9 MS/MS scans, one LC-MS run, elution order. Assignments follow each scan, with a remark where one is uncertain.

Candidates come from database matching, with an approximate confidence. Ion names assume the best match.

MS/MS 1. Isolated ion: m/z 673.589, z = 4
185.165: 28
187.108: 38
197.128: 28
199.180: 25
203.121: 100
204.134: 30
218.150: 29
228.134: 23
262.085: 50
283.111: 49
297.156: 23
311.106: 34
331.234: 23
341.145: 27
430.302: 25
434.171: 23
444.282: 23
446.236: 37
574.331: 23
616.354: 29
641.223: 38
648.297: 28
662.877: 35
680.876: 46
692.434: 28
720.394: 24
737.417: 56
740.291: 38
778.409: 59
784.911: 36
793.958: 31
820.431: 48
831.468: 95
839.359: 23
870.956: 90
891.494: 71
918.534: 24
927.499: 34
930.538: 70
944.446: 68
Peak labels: 218.150 y2; 331.234 y3; 430.302 y4; 692.434 y6; 918.534 y8
Candidates, best first:
1) GEHEDKM[+15.9949]LSIIHSYDPEYVVLAK picked at isotope +2, 60%
2) M[+15.9949]YSQDVVITAENGLHTRPAAQFVK, 5%

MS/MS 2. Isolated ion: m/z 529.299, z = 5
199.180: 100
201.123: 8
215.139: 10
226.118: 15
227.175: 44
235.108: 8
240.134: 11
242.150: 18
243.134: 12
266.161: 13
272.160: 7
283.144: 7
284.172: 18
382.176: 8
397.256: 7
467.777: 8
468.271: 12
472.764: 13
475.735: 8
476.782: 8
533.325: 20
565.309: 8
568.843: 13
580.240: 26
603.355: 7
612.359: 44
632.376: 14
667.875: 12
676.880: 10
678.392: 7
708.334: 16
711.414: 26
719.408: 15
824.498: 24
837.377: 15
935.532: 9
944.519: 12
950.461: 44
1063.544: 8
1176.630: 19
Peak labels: 284.172 y2; 397.256 y3; 711.414 y6; 824.498 y7; 476.782 y8²⁺; 533.325 y9²⁺; 568.843 y10²⁺; 612.359 y11²⁺; 676.880 y12²⁺; 227.175 b2; 1176.630 b10; 266.161 y2-H2O; 935.532 y8-NH3; 467.777 y8-H2O²⁺; 468.271 y8-NH3²⁺; 603.355 y11-H2O²⁺; 667.875 y12-H2O²⁺; 199.180 a2; 215.139 internal-IE-CO; 242.150 internal-LQ; 243.134 internal-IE; 272.160 internal-SAL; 580.240 internal-PFGYD
Candidates, best first:
1) LIIEKPFGYDLESALQLGKEIHK picked at isotope +1, 99%

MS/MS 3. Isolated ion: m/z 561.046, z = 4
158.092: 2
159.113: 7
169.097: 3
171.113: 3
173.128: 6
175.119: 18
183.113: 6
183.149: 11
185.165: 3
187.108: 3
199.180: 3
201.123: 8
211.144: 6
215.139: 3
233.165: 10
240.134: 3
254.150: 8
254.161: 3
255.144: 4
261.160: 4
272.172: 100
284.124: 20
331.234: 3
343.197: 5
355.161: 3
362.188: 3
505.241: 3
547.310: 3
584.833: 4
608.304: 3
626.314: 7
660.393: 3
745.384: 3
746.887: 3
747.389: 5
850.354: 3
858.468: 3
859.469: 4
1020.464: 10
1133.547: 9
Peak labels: 175.119 y1; 272.172 y2; 201.123 b2; 343.197 b4; 626.314 b7; 158.092 y1-NH3; 254.161 y2-H2O; 255.144 y2-NH3; 183.113 b2-H2O; 254.150 b3-H2O; 608.304 b7-H2O; 173.128 a2; 747.389 precursor³⁺; 169.097 internal-AP; 171.113 internal-LG; 183.149 internal-PI-CO; 211.144 internal-PI; 215.139 internal-LT; 240.134 internal-AAP; 284.124 internal-PAD; 355.161 internal-APAD; 505.241 internal-FKND
Candidates, best first:
1) ISAAPADPILGLTDEFKNDPR picked at isotope +1, 90%

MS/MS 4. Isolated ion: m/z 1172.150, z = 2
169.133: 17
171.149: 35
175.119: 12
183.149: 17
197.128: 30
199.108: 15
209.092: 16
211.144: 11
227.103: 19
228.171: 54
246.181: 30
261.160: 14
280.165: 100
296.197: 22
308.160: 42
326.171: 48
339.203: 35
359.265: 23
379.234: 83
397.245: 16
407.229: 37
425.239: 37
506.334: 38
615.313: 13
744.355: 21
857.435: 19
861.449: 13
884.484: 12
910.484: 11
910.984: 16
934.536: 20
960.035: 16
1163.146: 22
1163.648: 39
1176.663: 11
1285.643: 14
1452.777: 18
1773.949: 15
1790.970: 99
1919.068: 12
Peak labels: 246.181 y2; 359.265 y3; 506.334 y4; 934.536 y8; 1176.663 y10; 1452.777 y12; 1790.970 y15; 1919.068 y16; 960.035 y16²⁺; 227.103 b2; 326.171 b3; 425.239 b4; 228.171 y2-H2O; 1773.949 y15-NH3; 209.092 b2-H2O; 308.160 b3-H2O; 407.229 b4-H2O; 861.449 b15-NH3²⁺; 910.484 b16-H2O²⁺; 199.108 a2; 397.245 a4; 1163.146 precursor-H2O²⁺; 1163.648 precursor-NH3²⁺; 169.133 internal-PV-CO; 183.149 internal-PL-CO; 197.128 internal-PV; 211.144 internal-PL; 261.160 internal-FL; 296.197 internal-PVV; 339.203 internal-PLQ; 615.313 internal-PLQFE; 744.355 internal-PLQFEE; 910.984 b16-H2O²⁺ M+1
Candidates, best first:
1) EPVVKPLQFEEITNNVFLVK, 99%

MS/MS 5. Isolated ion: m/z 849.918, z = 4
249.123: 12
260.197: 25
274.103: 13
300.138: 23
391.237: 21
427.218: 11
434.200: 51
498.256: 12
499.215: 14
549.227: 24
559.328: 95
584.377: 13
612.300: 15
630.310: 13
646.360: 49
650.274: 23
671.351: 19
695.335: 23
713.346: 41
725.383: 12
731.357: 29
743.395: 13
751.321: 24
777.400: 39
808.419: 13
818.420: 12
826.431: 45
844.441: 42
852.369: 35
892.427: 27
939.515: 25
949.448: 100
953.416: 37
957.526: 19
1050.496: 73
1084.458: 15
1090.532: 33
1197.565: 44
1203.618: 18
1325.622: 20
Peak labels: 260.197 y2; 391.237 y3; 559.328 y5; 646.360 y6; 777.400 y7; 892.427 y8; 949.448 y9; 1050.496 y10; 1197.565 y11; 1325.622 y13; 731.357 b8; 844.441 b9; 957.526 b10; 427.218 b4-H2O; 498.256 b5-H2O; 713.346 b8-H2O; 826.431 b9-H2O; 939.515 b10-H2O; 249.123 internal-FT; 274.103 internal-TGD; 300.138 internal-PAM
Candidates, best first:
1) TLTEAGSAIILGAQNSDLNNSGAFTGDMSPAMLK picked at isotope +1, 85%

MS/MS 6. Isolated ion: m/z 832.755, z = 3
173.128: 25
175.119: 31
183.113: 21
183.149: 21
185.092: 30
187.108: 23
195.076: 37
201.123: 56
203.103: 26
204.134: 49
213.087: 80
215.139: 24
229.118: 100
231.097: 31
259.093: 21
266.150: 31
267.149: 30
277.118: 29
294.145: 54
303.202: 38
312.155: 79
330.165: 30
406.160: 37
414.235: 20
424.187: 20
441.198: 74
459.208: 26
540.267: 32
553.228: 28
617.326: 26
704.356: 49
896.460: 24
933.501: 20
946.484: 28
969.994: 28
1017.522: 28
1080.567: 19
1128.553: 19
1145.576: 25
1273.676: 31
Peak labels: none
Candidates, best first: no reliable match

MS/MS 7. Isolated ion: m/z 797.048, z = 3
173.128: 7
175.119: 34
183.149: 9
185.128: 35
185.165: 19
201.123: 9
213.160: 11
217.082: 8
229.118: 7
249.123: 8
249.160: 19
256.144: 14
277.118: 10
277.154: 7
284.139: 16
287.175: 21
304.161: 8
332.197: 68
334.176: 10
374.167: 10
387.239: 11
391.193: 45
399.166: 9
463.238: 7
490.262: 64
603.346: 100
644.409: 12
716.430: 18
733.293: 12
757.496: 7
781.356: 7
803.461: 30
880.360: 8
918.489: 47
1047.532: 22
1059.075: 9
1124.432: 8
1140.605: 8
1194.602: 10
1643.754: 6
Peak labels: 175.119 y1; 304.161 y2; 391.193 y3; 490.262 y4; 603.346 y5; 716.430 y6; 803.461 y7; 918.489 y8; 1047.532 y9; 1194.602 y10; 1643.754 y14; 185.128 b2; 332.197 b3; 463.238 b4; 374.167 y3-NH3; 173.128 internal-SI-CO; 185.165 internal-LV-CO; 201.123 internal-SI; 213.160 internal-LV; 217.082 internal-SE; 249.123 internal-FE-CO; 256.144 internal-PW-CO; 277.118 internal-FE; 284.139 internal-PW; 399.166 internal-PWN[+0.9840]; 733.293 internal-PWN[+0.9840]GYN
Candidates, best first:
1) IAFMPWN[+0.9840]GYNFEDSILVSER, 75%
2) IAFMPWNGYN[+0.9840]FEDSILVSER, 15%
3) IAFMPWNGYNFEDSILVSER picked at isotope +1, 10%

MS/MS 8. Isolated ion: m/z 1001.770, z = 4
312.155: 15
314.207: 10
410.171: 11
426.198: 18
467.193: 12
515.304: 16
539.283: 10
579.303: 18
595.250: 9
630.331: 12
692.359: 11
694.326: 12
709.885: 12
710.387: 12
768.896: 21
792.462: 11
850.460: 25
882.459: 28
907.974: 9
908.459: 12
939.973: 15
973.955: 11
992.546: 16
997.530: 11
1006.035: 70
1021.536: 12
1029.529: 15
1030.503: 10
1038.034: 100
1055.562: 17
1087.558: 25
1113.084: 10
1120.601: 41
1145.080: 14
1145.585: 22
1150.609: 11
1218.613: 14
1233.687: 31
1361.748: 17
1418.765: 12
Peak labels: 579.303 y4; 694.326 y5; 768.896 y13²⁺; 882.459 y15²⁺; 939.973 y16²⁺; 1038.034 y18²⁺; 692.359 y18³⁺; 1087.558 y19²⁺; 1145.080 y20²⁺; 1218.613 y21²⁺; 314.207 b3; 792.462 b7; 992.546 b9; 1120.601 b10; 1233.687 b11; 1361.748 b12; 1418.765 b13; 709.885 b13²⁺; 515.304 y4-CH4SO; 630.331 y5-CH4SO; 850.460 y15-CH4SO²⁺; 907.974 y16-CH4SO²⁺; 1006.035 y18-CH4SO²⁺; 1029.529 y18-NH3²⁺; 1055.562 y19-CH4SO²⁺; 1113.084 y20-CH4SO²⁺; 312.155 internal-DVP; 410.171 internal-FFD; 426.198 internal-PVDN; 467.193 internal-GFFD; 539.283 internal-PVDNI; 710.387 b13²⁺ M+1; 1145.585 y20²⁺ M+1
Candidates, best first:
1) VLTIDLHAEQIQGFFDVPVDNIFGTPVLLDDM[+15.9949]RTR picked at isotope +3, 90%

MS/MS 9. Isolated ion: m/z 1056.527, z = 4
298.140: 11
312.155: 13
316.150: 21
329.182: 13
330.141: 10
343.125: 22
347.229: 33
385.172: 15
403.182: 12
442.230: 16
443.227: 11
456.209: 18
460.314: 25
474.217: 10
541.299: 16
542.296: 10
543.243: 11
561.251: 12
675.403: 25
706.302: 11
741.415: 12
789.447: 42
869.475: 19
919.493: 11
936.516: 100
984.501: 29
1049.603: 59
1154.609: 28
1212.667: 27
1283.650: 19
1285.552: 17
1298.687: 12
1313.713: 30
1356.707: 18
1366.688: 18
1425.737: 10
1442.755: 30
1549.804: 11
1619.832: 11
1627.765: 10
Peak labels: 347.229 y3; 460.314 y4; 675.403 y6; 789.447 y7; 936.516 y8; 1049.603 y9; 1212.667 y10; 1313.713 y11; 1442.755 y12; 1298.687 y23²⁺; 316.150 b3; 403.182 b4; 474.217 b5; 561.251 b6; 1627.765 b16; 919.493 y8-NH3; 1425.737 y12-NH3; 298.140 b3-H2O; 385.172 b4-H2O; 456.209 b5-H2O; 543.243 b6-H2O; 706.302 b7-H2O; 329.182 internal-SLQ; 330.141 internal-NSQ; 442.230 internal-PTDK; 443.227 internal-NSQL; 541.299 internal-PTDKV
Candidates, best first:
1) SDLSASYGSGFN[+0.9840]VIEVPTDKVSLQDAVETYLFNSQLVTK, 75%
2) SDLSASYGSGFNVIEVPTDKVSLQDAVETYLFNSQLVTK picked at isotope +1, 10%

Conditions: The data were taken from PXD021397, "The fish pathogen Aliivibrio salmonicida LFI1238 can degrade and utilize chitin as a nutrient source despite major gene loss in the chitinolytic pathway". The origin of the sample is Aliivibrio salmonicida LFI1238. Enzyme used for proteolysis: trypsin. Instrument and fragmentation method: Q Exactive, HCD.